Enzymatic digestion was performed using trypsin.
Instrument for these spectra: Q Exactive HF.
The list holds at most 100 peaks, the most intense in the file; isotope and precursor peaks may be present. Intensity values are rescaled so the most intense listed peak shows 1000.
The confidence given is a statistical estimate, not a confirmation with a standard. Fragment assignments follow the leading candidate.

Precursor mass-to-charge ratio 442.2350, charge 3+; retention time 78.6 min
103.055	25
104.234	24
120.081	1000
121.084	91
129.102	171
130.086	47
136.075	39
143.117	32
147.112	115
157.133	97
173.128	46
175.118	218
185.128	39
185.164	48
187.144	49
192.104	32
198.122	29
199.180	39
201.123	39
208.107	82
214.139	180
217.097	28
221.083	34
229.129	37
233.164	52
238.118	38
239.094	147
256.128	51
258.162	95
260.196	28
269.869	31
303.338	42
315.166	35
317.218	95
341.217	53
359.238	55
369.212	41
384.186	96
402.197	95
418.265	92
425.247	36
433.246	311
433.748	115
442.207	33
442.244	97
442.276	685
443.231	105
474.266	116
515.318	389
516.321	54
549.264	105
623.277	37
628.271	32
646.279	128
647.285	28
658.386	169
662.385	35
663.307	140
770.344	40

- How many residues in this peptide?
  The peptide is 12 residues long.

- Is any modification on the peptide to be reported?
  Nope.

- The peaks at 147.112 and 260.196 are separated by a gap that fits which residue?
  Observed 113.084, residue mass 113.084, matched to leucine or isoleucine (L/I).

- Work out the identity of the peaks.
  * 120.081 = imm. F
* 121.084 = imm. F iso1
* 129.102 = y(1)-H2O
* 130.086 = y(1)-NH3
* 147.112 = y(1)
* 201.123 = y(4)-NH3²⁺
* 238.118 = int PTG-H2O
* 256.128 = int PTG
* 258.162 = y(5)²⁺
* 260.196 = y(2)
* 315.166 = b(3)
* 317.218 = y(3)
* 369.212 = int PTGI
* 384.186 = b(4)-H2O
* 402.197 = b(4)
* 418.265 = y(4)
* 515.318 = y(5)
* 516.321 = y(5) iso1
* 549.264 = b(5)
* 646.279 = b(6)-NH3
* 647.285 = b(6)-NH3 iso1
* 662.385 = y(6)
* 663.307 = b(6)

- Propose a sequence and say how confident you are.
  #1 KGESFNFPTGIK | 0.99